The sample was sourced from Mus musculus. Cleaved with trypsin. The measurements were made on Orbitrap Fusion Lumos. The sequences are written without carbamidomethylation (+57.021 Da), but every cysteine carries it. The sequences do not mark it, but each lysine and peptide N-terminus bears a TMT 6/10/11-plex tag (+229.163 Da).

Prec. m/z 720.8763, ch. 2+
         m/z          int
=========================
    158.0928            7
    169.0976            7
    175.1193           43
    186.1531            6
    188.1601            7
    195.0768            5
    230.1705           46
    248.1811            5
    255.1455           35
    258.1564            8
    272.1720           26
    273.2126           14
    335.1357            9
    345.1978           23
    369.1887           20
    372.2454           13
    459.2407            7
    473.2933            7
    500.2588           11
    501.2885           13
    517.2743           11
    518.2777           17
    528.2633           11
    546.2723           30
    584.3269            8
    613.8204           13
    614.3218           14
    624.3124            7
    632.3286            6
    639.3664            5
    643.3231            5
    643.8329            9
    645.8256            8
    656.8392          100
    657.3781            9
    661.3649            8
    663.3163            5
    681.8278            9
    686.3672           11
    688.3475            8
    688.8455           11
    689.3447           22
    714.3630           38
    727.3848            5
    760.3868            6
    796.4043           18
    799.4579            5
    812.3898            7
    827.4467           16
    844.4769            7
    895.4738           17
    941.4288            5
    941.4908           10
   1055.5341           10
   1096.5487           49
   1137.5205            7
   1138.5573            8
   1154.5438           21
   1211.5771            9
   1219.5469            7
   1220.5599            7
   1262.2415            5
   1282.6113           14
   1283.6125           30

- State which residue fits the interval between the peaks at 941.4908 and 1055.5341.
  That is a gap of 114.0433, so it matches asparagine (N) (residue mass 114.0429).

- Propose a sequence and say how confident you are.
  1. N(+0.98)GGSPALNNNPR [0.99]

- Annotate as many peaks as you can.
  [(158.09, "y(1)-NH3"), (175.12, "y(1)"), (230.17, "intact tag"), (255.15, "y(2)-NH3"), (272.17, "y(2)"), (345.20, "b(1)"), (369.19, "y(3)-NH3"), (459.24, "b(3)"), (500.26, "y(4)"), (518.28, "a(4)"), (528.26, "b(4)-H2O"), (546.27, "b(4)"), (624.31, "internal PALNNN"), (643.32, "b(5)"), (686.37, "a(6)"), (714.36, "b(6)"), (727.38, "y(6)"), (827.45, "b(7)"), (895.47, "y(8)"), (941.49, "b(8)"), (1055.53, "b(9)"), (1096.55, "y(11)")]

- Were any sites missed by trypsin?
  No, none.

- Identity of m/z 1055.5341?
  m/z 1055.5341 is assigned as b(9), that is, the first 9 residues (NGGSPALNN), charge 1+.